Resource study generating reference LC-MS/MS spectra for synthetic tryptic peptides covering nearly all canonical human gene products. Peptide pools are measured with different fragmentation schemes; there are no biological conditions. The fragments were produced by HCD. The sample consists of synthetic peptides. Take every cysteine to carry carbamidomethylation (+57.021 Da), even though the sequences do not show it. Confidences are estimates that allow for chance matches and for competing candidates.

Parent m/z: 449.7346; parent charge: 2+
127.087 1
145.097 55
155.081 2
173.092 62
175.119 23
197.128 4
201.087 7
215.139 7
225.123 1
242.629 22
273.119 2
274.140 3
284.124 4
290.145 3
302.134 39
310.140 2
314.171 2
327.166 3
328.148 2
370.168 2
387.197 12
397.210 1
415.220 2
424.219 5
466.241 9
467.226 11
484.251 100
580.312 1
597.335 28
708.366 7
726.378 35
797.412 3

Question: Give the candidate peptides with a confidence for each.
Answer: TAELPPDR [0.99]

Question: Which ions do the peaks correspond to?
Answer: 175.12 y1, 290.15 y2, 387.20 y3, 484.25 y4, 242.63 y4²⁺, 597.34 y5, 726.38 y6, 797.41 y7, 173.09 b2, 302.13 b3, 415.22 b4, 273.12 y2-NH3, 370.17 y3-NH3, 466.24 y4-H2O, 467.23 y4-NH3, 580.31 y5-NH3, 708.37 y6-H2O, 155.08 b2-H2O, 284.12 b3-H2O, 397.21 b4-H2O, 145.10 a2, 274.14 a3, 201.09 internal AE, 310.14 internal PPD, 314.17 internal AEL